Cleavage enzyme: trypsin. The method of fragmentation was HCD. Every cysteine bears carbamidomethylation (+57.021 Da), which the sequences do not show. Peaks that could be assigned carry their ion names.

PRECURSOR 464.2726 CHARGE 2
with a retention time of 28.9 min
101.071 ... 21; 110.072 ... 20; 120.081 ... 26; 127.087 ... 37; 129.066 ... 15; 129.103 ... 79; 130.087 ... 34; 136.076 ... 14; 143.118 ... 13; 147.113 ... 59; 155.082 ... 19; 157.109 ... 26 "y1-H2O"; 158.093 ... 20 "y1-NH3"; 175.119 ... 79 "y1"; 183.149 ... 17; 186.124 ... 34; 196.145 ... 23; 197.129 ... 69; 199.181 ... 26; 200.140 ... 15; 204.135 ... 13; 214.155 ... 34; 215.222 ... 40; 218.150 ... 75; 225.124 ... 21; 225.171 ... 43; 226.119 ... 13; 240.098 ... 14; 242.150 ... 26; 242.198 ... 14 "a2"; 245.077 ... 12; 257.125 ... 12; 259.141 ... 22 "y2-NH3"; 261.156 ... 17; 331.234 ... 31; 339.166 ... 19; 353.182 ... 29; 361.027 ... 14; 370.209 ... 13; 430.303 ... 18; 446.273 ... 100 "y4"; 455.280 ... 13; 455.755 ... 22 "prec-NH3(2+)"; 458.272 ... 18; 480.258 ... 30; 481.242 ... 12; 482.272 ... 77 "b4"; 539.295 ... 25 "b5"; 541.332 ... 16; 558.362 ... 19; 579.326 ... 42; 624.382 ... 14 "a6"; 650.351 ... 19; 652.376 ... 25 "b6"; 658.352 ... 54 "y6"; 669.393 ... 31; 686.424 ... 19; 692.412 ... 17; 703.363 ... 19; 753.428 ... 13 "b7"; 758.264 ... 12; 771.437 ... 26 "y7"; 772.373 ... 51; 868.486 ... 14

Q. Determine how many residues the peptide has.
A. Number of residues: 8.

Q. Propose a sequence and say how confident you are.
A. RLPDGLTR, probability 99%

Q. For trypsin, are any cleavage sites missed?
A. 1, after R1.